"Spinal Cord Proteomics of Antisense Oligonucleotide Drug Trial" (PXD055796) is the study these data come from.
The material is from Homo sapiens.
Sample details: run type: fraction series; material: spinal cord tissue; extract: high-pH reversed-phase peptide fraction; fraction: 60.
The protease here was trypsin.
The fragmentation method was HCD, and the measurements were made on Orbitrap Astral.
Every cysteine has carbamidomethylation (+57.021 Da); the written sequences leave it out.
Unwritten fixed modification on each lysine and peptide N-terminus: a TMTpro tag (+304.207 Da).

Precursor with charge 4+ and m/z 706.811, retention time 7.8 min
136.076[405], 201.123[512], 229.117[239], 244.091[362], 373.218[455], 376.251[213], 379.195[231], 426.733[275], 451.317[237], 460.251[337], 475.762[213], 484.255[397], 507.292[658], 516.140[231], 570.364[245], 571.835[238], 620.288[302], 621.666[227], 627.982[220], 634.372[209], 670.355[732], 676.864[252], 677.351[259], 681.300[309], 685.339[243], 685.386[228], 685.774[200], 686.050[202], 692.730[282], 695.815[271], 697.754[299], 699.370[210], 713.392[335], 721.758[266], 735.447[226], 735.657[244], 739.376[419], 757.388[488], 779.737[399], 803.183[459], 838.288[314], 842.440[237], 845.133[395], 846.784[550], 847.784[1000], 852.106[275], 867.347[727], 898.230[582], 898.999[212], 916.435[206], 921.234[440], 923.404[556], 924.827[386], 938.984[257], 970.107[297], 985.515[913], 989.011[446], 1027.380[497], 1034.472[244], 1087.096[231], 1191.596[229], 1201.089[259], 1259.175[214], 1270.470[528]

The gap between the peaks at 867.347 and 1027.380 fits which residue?
The peaks are 160.033 apart, matching cysteine (C) with carbamidomethylation with residue mass 160.031.

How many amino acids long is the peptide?
21 residues in total.

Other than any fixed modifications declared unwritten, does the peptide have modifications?
No, none.

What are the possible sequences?
1. AMYSIDINDVQDQCSCCSPTR - almost certain

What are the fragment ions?
mz,ion
136.076,Imm-Y
373.218,y3
376.251,b1
460.251,y4
507.292,b2
620.288,y5
670.355,b3
739.376,b4-18
757.388,b4
867.347,y7
1027.380,y8
1270.470,y10

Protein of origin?
von Willebrand factor (VWF, P04275), residues 2758 to 2778.

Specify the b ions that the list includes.
b1, b2, b3 and b4.

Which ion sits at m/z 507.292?
m/z 507.292 represents b2, namely the first 2 residues (AM), charge 1+.

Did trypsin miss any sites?
No site was missed.